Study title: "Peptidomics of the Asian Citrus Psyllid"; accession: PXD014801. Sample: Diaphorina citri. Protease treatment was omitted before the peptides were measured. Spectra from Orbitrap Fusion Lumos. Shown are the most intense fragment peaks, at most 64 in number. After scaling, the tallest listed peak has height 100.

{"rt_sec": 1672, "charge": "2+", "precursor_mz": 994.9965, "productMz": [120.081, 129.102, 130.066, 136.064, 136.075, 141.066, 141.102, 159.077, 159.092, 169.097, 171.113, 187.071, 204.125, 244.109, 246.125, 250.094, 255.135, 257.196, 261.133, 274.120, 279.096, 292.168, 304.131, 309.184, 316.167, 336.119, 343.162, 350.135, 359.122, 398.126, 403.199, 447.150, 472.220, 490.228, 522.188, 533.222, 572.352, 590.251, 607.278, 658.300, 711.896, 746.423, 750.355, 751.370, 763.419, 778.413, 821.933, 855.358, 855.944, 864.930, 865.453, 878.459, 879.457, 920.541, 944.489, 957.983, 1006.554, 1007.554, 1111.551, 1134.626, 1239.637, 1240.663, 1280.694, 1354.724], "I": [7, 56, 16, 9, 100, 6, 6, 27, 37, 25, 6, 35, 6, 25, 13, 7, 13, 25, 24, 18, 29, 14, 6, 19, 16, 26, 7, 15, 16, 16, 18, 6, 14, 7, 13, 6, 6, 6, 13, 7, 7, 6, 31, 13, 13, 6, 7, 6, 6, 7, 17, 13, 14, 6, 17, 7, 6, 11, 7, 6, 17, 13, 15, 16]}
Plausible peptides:
1) GEYDGLGYKKKPAFSSWG-[Amidated], probability 99%
Formula: C93H133N23O26
Error: -0.4 ppm
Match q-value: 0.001
Order not shown by the fragments: G1-E2, D4-G5, G7-Y8, P12-S16
Annotation: 261.13 = y2+ +WG-[Amidated]; 750.36 = y7+; 878.46 = y8+ +K; 1006.55 = y9+ +K; 1134.63 = y10+ +K; 1354.72 = y12+ +GY; 187.07 = b2+ +GE; 350.14 = b3+ +Y; 522.19 = b5+ +DG; 855.36 = b8+ +LGY; 1111.55 = b10+ +KK; 1239.64 = b11+ +K; 864.93 = b16++; 957.98 = b17++ +W; 1280.69 = y11-NH3+; 447.15 = b4-H2O+; 855.94 = b16-H2O++; 159.08 = a2+; 141.10 = internal PA-CO; 169.10 = internal PA; 171.11 = internal GL; 246.13 = internal SW-CO; 257.20 = internal KK; 274.12 = internal SW; 279.10 = internal YD; 292.17 = internal YK; 316.17 = internal PAF; 336.12 = internal YDG; 343.16 = internal DGLG; 403.20 = internal PAFS; 490.23 = internal PAFSS; 120.08 = immonium F; 136.08 = immonium Y; 159.09 = immonium W; 879.46 = y8+ isotope